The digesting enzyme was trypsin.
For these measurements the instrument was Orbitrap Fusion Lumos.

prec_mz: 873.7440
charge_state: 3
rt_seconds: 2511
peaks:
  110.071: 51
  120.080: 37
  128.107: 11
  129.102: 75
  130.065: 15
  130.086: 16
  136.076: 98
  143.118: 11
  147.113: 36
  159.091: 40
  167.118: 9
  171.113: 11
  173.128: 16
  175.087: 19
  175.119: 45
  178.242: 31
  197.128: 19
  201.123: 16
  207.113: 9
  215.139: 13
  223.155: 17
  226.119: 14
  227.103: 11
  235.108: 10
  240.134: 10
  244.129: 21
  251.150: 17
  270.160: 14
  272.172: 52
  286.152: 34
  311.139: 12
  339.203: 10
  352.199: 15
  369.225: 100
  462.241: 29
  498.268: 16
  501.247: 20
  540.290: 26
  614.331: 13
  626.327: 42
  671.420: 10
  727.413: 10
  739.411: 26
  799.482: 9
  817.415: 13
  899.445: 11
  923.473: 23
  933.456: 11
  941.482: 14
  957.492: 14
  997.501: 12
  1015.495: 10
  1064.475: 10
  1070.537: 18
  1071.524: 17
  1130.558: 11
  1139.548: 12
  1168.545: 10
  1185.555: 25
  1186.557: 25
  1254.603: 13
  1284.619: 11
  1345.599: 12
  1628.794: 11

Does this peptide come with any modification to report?
Yes, it has oxidation on W15.

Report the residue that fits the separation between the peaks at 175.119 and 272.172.
The two peaks differ by 97.053; this matches proline (P), residue mass 97.053.

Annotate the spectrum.
175.119 y1 +R, 272.172 y2 +P, 369.225 y3 +P, 498.268 y4 +E, 626.327 y5 +Q, 739.411 y6 +I, 941.482 y7 +W(ox), 1070.537 y8 +E, 1185.555 y9 +D, 1284.619 y10 +V, 352.199 y3-NH3, 923.473 y7-H2O, 462.241 y7-H2O 2+, 159.091 immonium W, 1186.557 y9 13C

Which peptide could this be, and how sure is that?
WSDKVMELMNTVDEW(ox)IQEPPR
Estimated confidence: 90%

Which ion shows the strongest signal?
The ion observed at m/z 369.225 is y3. It represents the last 3 residues (PPR), charge 1+.